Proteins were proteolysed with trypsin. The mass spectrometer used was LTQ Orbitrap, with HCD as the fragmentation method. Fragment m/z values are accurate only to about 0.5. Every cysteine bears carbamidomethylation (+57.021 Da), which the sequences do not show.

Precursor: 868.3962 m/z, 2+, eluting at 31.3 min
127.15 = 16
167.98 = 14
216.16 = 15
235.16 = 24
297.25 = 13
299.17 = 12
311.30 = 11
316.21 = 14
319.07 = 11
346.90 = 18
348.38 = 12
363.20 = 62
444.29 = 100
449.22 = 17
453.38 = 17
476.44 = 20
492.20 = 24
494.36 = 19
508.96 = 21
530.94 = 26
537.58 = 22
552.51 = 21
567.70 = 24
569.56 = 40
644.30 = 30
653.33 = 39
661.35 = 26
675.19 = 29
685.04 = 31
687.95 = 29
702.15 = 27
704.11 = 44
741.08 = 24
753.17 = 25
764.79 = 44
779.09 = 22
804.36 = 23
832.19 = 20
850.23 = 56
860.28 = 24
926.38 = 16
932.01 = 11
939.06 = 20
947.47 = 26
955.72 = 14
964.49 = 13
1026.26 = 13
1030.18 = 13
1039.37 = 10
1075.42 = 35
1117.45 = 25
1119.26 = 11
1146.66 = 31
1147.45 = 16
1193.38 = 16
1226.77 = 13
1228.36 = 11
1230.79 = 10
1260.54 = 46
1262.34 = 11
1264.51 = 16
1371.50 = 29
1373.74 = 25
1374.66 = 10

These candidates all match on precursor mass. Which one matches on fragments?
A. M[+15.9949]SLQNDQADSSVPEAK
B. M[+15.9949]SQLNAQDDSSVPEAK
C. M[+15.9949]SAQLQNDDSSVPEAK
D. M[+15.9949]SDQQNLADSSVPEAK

Chosen: B (M[+15.9949]SQLNAQDDSSVPEAK). The b and y ions that match come to 9 for A, 13 for B, 8 for C and 6 for D.

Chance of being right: 0.99
Matched peaks:
| m/z | ion |
|---|---|
| 235.16 | b(2) |
| 363.20 | b(3) |
| 444.29 | y(4) |
| 644.30 | b(6)-NH3 |
| 661.35 | b(6) |
| 947.47 | y(9) |
| 1075.42 | y(10) |
| 1146.66 | y(11) |
| 1193.38 | b(11) |
| 1260.54 | y(12) |
| 1373.74 | y(13) |
| 1374.66 | y(13) M+1 |